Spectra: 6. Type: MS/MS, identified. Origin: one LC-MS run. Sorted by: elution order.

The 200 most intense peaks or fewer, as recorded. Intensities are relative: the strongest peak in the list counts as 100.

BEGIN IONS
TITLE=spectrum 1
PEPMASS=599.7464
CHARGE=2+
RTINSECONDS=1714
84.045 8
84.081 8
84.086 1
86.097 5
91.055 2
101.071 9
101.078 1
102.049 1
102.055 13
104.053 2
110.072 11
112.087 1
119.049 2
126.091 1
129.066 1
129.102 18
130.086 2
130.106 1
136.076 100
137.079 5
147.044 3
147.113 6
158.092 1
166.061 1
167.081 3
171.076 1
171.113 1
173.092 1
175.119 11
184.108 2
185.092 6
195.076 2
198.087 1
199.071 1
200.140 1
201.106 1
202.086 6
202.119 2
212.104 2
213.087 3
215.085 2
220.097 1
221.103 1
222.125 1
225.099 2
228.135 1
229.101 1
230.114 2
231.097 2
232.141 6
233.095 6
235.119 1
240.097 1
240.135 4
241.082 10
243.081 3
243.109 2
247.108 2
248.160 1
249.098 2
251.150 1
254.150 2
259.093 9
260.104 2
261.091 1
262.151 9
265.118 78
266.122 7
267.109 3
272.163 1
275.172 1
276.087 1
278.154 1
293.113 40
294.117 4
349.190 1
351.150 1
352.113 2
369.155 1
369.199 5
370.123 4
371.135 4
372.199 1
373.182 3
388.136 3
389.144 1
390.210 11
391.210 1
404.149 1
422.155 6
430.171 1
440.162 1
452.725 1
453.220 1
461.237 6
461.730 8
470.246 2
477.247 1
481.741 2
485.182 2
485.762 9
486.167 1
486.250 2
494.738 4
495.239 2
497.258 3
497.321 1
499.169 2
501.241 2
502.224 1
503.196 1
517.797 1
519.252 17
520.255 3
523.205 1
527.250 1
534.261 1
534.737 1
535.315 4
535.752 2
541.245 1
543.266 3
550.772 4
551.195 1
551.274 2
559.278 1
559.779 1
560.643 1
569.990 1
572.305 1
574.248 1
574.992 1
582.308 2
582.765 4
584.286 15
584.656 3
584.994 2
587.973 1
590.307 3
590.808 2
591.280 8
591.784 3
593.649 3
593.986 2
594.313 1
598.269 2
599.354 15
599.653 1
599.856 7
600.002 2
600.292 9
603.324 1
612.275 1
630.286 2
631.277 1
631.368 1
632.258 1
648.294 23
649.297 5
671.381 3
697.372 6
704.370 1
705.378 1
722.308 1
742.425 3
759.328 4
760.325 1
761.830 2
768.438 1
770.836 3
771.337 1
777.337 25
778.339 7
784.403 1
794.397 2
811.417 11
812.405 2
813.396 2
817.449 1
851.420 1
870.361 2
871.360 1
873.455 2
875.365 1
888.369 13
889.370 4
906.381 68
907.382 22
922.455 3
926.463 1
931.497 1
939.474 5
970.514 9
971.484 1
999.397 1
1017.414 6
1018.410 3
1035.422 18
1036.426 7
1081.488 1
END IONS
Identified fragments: 175.119 y1 +R; 262.151 y2 +S; 390.210 y3 +Q; 519.252 y4 +E; 648.294 y5 +E; 777.337 y6 +E; 906.381 y7 +E; 1035.422 y8 +E; 293.113 b2 +YE; 422.155 b3 +E; 551.195 b4 +E; 158.092 y1-NH3; 372.199 y3-H2O; 373.182 y3-NH3; 501.241 y4-H2O; 502.224 y4-NH3; 630.286 y5-H2O; 759.328 y6-H2O; 888.369 y7-H2O; 1017.414 y8-H2O; 404.149 b3-H2O; 265.118 a2; 523.205 a4; 231.097 EE-CO internal; 241.082 EE-H2O internal; 259.093 EE internal; 370.123 EEE-H2O internal; 388.136 EEE internal; 84.045 Imm-E-H2O; 101.071 Imm-Q; 102.055 Imm-E; 112.087 Imm-R-NH3; 136.076 Imm-Y; 137.079 Imm-Y iso1; 266.122 a2 iso1; 294.117 b2 iso1; 391.210 y3 iso1; 520.255 y4 iso1; 649.297 y5 iso1; 760.325 y6-H2O iso1; 778.339 y6 iso1; 889.370 y7-H2O iso1; 907.382 y7 iso1; 1018.410 y8-H2O iso1; 1036.426 y8 iso1
Proposed sequence: YEEEEEQSR
Assignment confidence: 99%
Explained intensity: 59%
Probably mixed in: QTPMASSPRPK, charge 2, m/z 600.31; its peaks: 147.113 y1; 230.114 b2; 497.321 y4; 671.381 y6; 742.425 y7; 873.455 y8; 970.514 y9

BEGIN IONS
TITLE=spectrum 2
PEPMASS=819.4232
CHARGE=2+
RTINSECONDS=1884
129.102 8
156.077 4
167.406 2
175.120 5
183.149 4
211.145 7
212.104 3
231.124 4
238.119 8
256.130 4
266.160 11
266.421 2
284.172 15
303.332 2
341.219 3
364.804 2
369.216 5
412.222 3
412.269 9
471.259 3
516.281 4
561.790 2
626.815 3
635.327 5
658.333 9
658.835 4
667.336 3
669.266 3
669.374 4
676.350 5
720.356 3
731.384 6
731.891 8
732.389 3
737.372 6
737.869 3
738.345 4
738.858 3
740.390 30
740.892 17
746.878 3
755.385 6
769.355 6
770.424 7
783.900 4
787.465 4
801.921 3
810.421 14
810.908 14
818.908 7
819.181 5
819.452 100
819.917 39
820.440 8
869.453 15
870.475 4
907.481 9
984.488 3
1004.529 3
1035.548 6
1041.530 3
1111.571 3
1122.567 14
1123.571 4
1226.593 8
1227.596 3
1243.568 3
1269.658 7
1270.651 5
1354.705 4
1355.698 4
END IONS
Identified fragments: 284.172 y2 +HK; 412.269 y3 +K; 669.374 y6 +AAD; 770.424 y7 +T; 907.481 y8 +H; 1035.548 y9 +Q; 1122.567 y10 +S; 561.790 y10²⁺; 1269.658 y11 +F; 635.327 y11²⁺; 740.390 y13²⁺ +PL; 783.900 y14²⁺ +S; 256.130 b3 +ASP; 369.216 b4 +L; 516.281 b5 +F; 731.384 b7 +SQ; 1111.571 b11; 1226.593 b12 +D; 1354.705 b13 +K; 129.102 y1-H2O; 266.160 y2-H2O; 626.815 y11-NH3²⁺; 731.891 y13-NH3²⁺; 238.119 b3-H2O; 737.372 b14-H2O²⁺; 341.219 a4; 810.421 precursor-H2O²⁺; 810.908 precursor-NH3²⁺; 183.149 PL-CO internal; 211.145 PL internal; 732.389 y13-NH3²⁺ iso1; 737.869 b14-H2O²⁺ iso1; 740.892 y13²⁺ iso1; 1123.571 y10 iso1; 1227.596 b12 iso1; 1270.651 y11 iso1; 1355.698 b13 iso1
Proposed sequence: ASPLFSQHTAADKHK
Assignment confidence: 99%
Explained intensity: 50%

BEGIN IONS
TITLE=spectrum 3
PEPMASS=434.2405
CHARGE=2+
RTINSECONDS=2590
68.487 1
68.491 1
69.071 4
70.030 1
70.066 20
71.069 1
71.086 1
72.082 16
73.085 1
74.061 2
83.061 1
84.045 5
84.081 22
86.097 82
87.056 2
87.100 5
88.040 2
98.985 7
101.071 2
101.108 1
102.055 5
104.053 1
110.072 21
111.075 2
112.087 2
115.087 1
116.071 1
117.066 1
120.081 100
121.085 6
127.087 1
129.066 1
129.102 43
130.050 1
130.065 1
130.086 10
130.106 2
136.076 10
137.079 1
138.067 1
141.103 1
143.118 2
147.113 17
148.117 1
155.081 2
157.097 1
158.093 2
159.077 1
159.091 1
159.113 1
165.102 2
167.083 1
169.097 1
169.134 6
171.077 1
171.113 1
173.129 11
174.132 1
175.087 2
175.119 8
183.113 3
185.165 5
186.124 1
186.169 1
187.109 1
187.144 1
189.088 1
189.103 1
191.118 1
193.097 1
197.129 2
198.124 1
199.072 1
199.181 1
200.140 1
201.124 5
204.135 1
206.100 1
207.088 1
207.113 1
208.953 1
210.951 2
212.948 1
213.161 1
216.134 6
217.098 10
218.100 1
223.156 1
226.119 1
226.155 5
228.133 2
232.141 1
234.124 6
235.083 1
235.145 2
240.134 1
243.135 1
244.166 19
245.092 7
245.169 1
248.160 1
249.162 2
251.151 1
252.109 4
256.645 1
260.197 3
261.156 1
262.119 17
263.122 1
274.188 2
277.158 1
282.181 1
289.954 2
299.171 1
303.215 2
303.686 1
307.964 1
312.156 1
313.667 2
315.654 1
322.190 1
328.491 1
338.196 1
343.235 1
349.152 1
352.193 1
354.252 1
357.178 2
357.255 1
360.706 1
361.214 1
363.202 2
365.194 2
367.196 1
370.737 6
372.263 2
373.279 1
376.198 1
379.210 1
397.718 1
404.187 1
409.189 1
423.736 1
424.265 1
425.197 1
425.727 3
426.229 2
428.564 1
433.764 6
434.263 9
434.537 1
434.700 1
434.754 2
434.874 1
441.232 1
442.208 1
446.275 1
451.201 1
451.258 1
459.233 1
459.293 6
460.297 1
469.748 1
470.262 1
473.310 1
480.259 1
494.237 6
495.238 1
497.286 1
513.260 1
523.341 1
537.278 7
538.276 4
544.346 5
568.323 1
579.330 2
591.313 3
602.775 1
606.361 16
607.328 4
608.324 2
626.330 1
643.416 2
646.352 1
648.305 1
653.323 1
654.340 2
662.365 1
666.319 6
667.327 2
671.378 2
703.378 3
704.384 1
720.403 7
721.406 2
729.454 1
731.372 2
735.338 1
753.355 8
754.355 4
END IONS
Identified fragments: 147.113 y1 +K; 244.166 y2 +P; 372.263 y3 +K; 459.293 y4 +S; 606.361 y5 +F; 303.686 y5²⁺; 720.403 y6 +N; 360.706 y6²⁺; 262.119 b2 +FN; 409.189 b3 +F; 129.102 y1-H2O; 130.086 y1-NH3; 226.155 y2-H2O; 354.252 y3-H2O; 703.378 y6-NH3; 352.193 y6-NH3²⁺; 245.092 b2-NH3; 234.124 a2; 425.727 precursor-NH3²⁺; 349.152 NFS internal; 363.202 FSK internal; 70.066 Imm-P; 84.081 Imm-K-NH3; 87.056 Imm-N; 101.108 Imm-K; 120.081 Imm-F; 71.069 Imm-P iso1; 121.085 Imm-F iso1; 148.117 y1 iso1; 245.169 y2 iso1; 263.122 b2 iso1; 426.229 precursor-NH3²⁺ iso1; 460.297 y4 iso1; 704.384 y6-NH3 iso1; 721.406 y6 iso1
Proposed sequence: FNFSKPK
Assignment confidence: 99%
Explained intensity: 43%
Probably mixed in: HNLEIIK, charge 2, m/z 433.76; its peaks: 252.109 b2; 260.197 y2; 365.194 b3; 373.279 y3; 494.237 b4; 729.454 y6

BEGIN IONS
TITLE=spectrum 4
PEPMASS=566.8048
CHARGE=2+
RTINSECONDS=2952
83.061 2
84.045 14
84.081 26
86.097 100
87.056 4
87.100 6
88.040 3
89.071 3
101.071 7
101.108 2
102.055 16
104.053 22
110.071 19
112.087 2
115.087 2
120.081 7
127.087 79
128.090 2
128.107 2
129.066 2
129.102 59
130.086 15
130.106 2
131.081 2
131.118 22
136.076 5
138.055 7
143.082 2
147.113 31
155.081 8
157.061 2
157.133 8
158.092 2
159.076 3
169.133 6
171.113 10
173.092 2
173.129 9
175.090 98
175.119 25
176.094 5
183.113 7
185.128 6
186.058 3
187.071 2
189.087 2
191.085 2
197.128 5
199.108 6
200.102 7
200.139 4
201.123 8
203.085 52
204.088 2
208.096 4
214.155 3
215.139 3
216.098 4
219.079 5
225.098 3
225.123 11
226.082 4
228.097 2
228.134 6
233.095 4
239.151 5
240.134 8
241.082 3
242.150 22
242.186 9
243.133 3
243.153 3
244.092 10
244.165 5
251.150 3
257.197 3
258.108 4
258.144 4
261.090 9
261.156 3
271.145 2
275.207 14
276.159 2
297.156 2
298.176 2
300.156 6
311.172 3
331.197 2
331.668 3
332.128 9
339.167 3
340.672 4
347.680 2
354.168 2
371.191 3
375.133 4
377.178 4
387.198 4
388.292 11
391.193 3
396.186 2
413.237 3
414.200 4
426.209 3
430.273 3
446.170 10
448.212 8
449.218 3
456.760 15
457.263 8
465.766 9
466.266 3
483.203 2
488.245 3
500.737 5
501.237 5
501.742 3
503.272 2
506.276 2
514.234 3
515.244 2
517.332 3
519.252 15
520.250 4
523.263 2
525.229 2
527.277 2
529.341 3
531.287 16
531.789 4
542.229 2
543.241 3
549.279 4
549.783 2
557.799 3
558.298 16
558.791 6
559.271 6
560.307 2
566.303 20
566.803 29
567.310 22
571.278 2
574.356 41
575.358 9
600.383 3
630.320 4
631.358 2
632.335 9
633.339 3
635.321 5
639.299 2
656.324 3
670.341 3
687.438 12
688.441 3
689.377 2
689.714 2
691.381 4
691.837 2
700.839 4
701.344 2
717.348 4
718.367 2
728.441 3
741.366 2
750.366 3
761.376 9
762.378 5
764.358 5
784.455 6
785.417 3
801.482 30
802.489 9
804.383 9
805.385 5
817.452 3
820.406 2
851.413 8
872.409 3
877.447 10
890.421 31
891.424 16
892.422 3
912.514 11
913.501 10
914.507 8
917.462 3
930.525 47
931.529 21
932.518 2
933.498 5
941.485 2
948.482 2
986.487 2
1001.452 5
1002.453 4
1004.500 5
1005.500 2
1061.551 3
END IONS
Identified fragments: 147.113 y1 +K; 275.207 y2 +K; 388.292 y3 +L; 517.332 y4 +E; 574.356 y5 +G; 687.438 y6 +I; 801.482 y7 +N; 930.525 y8 +E; 465.766 y8²⁺; 531.287 y9²⁺ +M; 203.085 b2 +AM; 332.128 b3 +E; 446.170 b4 +N; 129.102 y1-H2O; 130.086 y1-NH3; 257.197 y2-H2O; 784.455 y7-NH3; 912.514 y8-H2O; 913.501 y8-NH3; 456.760 y8-H2O²⁺; 542.229 b5-NH3; 175.090 a2; 557.799 precursor-H2O²⁺; 566.803 precursor²⁺; 159.076 GE-CO internal; 171.113 IG internal; 187.071 GE internal; 200.139 NI-CO internal; 215.139 EL-CO internal; 216.098 EN-CO internal; 225.123 EL-H2O internal; 226.082 EN-H2O internal; 228.134 NI internal; 233.095 ME-CO internal; 242.186 LK internal; 243.133 EL internal; 244.092 EN internal; 261.090 ME internal; 300.156 IGE internal; 375.133 MEN internal; 413.237 IGEL internal; 414.200 ENIG internal; 84.045 Imm-E-H2O; 84.081 Imm-K-NH3; 86.097 Imm-L/I; 87.056 Imm-N; 101.108 Imm-K; 102.055 Imm-E; 104.053 Imm-M; 87.100 Imm-L/I iso1; 130.106 y1-H2O iso1; 176.094 a2 iso1; 204.088 b2 iso1; 457.263 y8-H2O²⁺ iso1; 466.266 y8²⁺ iso1; 531.789 y9²⁺ iso1; 567.310 precursor²⁺ iso1; 575.358 y5 iso1; 688.441 y6 iso1; 802.489 y7 iso1; 914.507 y8-NH3 iso1; 931.529 y8 iso1
Proposed sequence: AMENIGELKK
Assignment confidence: 99%
Explained intensity: 55%

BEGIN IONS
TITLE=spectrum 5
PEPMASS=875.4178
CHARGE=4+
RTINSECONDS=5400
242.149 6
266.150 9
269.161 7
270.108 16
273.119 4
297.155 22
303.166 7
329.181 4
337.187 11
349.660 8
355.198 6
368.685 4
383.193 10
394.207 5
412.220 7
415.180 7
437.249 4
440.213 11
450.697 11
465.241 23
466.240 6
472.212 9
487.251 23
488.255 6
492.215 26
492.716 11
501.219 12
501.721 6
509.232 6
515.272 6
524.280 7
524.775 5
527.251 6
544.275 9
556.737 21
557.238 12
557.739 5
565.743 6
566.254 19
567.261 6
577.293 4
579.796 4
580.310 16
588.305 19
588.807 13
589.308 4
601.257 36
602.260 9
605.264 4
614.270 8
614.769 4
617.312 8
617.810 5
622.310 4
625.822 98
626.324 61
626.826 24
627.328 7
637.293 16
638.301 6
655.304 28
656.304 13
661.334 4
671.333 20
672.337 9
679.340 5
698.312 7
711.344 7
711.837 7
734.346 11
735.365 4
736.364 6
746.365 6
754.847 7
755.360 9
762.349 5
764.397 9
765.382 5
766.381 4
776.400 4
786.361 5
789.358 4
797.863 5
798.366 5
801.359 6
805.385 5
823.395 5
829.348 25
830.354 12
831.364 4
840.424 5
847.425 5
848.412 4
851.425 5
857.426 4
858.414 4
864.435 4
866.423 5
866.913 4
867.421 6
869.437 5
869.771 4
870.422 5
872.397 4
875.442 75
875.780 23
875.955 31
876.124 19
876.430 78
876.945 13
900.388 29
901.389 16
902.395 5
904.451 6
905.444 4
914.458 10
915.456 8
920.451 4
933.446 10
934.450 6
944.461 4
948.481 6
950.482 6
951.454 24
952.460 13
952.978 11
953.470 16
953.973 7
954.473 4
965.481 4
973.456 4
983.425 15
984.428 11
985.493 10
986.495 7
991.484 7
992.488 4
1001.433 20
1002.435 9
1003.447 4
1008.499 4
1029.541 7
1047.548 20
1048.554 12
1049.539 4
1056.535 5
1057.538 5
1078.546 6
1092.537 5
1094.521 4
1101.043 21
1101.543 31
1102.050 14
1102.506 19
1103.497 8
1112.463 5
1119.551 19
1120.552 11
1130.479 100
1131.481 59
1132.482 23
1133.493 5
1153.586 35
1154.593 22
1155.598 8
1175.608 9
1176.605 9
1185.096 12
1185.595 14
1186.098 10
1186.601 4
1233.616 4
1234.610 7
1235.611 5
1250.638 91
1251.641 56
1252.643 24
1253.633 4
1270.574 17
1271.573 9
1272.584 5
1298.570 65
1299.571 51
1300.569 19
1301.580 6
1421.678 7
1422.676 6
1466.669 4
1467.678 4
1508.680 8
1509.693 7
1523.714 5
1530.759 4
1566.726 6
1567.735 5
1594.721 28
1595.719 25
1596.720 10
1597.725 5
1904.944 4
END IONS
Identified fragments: 303.166 y3 +VQG; 487.251 y5 +PS; 671.333 y7 +PS; 786.361 y8 +D; 914.458 y9 +K; 985.493 y10 +A; 1056.535 y11 +A; 1153.586 y12 +P; 577.293 y12²⁺; 1250.638 y13 +P; 625.822 y13²⁺; 904.451 y19²⁺; 1904.944 y20 +P; 952.978 y20²⁺; 1101.043 y24²⁺; 1185.096 y26²⁺ +PA; 472.212 b4; 601.257 b5 +E; 698.312 b6 +P; 349.660 b6²⁺; 829.348 b7 +M; 415.180 b7²⁺; 900.388 b8 +A; 450.697 b8²⁺; 1001.433 b9 +T; 501.219 b9²⁺; 1130.479 b10 +E; 565.743 b10²⁺; 614.270 b11²⁺ +P; 1298.570 b12 +A; 1466.669 b14 +PA; 762.349 b15²⁺ +G; 1594.721 b16 +A; 797.863 b16²⁺; 1233.616 y13-NH3; 617.312 y13-NH3²⁺; 867.421 y18-NH3²⁺; 944.461 y20-NH3²⁺; 1008.499 y22-NH3²⁺; 1092.537 y24-NH3²⁺; 983.425 b9-H2O; 492.215 b9-H2O²⁺; 1112.463 b10-H2O; 556.737 b10-H2O²⁺; 605.264 b11-H2O²⁺; 789.358 b16-NH3²⁺; 801.359 a7; 872.397 a8; 1270.574 a12; 1566.726 a16; 266.150 PAP internal; 270.108 PGD internal; 273.119 GSQ internal; 297.155 APAG internal; 337.187 PAPA internal; 383.193 PGDL internal; 394.207 QPPA internal; 412.220 AKDP internal; 440.213 PGDLG internal; 580.310 PPAAKD internal; 488.255 y5 iso1; 492.716 b9-H2O²⁺ iso1; 501.721 b9²⁺ iso1; 557.238 b10-H2O²⁺ iso1; 557.739 b10-H2O²⁺ iso2; 602.260 b5 iso1; 614.769 b11²⁺ iso1; 617.810 y13-NH3²⁺ iso1; 626.324 y13²⁺ iso1; 626.826 y13²⁺ iso2; 627.328 y13²⁺ iso3; 672.337 y7 iso1; 798.366 b16²⁺ iso1; 830.354 b7 iso1; 831.364 b7 iso2; 901.389 b8 iso1; 902.395 b8 iso2; 915.456 y9 iso1; 984.428 b9-H2O iso1; 986.495 y10 iso1; 1002.435 b9 iso1; 1003.447 b9 iso2; 1057.538 y11 iso1; 1101.543 y24²⁺ iso1; 1102.050 y24²⁺ iso2; 1131.481 b10 iso1; 1132.482 b10 iso2; 1133.493 b10 iso3; 1154.593 y12 iso1; 1155.598 y12 iso2; 1185.595 y26²⁺ iso1; 1186.098 y26²⁺ iso2; 1186.601 y26²⁺ iso3; 1251.641 y13 iso1; 1252.643 y13 iso2; 1271.573 a12 iso1; 1272.584 a12 iso2; 1299.571 b12 iso1; 1300.569 b12 iso2; 1301.580 b12 iso3; 1467.678 b14 iso1; 1567.735 a16 iso1; 1595.719 b16 iso1; 1596.720 b16 iso2; 1597.725 b16 iso3
Proposed sequence: DRAEEPMATEPAPAGAPGDLGSQPPAAKDPSPSVQG
Assignment confidence: 99%
Explained intensity: 64%

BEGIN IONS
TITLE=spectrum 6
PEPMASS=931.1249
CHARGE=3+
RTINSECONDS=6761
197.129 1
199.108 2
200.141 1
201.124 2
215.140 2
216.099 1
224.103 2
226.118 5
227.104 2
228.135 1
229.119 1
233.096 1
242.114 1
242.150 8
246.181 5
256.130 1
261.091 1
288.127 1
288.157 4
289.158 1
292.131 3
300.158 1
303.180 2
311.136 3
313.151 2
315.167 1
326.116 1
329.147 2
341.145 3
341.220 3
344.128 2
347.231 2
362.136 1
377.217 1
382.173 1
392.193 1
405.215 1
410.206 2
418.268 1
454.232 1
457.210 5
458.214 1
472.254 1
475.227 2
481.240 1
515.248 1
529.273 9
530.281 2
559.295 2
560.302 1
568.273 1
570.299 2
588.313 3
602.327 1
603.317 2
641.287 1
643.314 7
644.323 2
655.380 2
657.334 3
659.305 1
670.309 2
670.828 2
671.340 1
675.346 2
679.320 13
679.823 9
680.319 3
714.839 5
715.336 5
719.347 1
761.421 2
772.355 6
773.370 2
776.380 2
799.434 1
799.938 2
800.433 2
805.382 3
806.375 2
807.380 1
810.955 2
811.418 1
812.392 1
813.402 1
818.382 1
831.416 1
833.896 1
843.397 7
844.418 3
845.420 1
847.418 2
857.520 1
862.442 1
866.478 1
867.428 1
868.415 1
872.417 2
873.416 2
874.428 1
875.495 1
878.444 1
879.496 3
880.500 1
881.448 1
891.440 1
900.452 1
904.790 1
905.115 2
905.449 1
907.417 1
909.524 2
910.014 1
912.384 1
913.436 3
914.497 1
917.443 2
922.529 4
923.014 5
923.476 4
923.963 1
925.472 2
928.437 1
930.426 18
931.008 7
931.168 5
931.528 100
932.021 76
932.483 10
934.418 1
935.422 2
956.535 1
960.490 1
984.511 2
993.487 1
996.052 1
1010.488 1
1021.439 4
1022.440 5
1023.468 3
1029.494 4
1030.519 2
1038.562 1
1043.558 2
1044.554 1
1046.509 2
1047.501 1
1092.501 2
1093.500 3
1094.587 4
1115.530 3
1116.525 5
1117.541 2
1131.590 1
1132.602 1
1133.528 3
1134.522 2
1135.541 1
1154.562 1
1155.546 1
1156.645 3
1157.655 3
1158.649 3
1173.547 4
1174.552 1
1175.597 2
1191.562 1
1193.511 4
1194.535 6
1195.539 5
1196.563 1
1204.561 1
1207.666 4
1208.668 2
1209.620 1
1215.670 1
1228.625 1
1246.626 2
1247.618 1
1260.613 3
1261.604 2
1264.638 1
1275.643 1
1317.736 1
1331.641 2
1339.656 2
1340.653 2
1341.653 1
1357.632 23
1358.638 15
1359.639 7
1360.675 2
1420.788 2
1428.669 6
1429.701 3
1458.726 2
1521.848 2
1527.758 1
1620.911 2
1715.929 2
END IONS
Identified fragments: 303.180 y2 +QR; 529.273 y4 +PE; 643.314 y5 +N; 772.355 y6 +E; 843.397 y7 +A; 1029.494 y9 +VS; 515.248 y9²⁺; 1116.525 y10 +S; 1173.547 y11 +G; 1357.632 y13 +PS; 679.320 y13²⁺; 1428.669 y14 +A; 714.839 y14²⁺; 1527.758 y15 +V; 844.418 y25³⁺; 1331.641 y26²⁺ +M; 261.091 b2 +EM; 362.136 b3 +T; 475.227 b4 +L; 588.313 b5 +L; 675.346 b6 +S; 256.130 y4-H2O²⁺; 313.151 y5-H2O²⁺; 1155.546 y11-H2O; 670.309 y13-H2O²⁺; 812.392 y16-NH3²⁺; 1093.500 y22-H2O²⁺; 344.128 b3-H2O; 457.210 b4-H2O; 570.299 b5-H2O; 657.334 b6-H2O; 872.417 b8-H2O; 873.416 b8-NH3; 1133.528 b11-H2O; 233.096 a2; 197.129 TL-H2O internal; 199.108 PE-CO internal; 201.124 LS internal; 215.140 TL internal; 216.099 SQ internal; 224.103 PSG-H2O internal; 227.104 PE internal; 242.114 PSG internal; 288.157 LSS internal; 329.147 PSGS internal; 341.145 ENP internal; 289.158 LSS internal iso1; 458.214 b4-H2O iso1; 530.281 y4 iso1; 679.823 y13²⁺ iso1; 680.319 y13²⁺ iso2; 715.336 y14²⁺ iso1; 1134.522 b11-H2O iso1; 1174.552 y11 iso1; 1358.638 y13 iso1; 1359.639 y13 iso2
Proposed sequence: EMTLLSSQSSSLVAPSGSVSAENPEQR
Assignment confidence: 90%
Explained intensity: 30%

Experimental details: Species in the dataset: Homo sapiens and Mus musculus. The proteins had been digested by trypsin. The mass spectrometer was Q Exactive.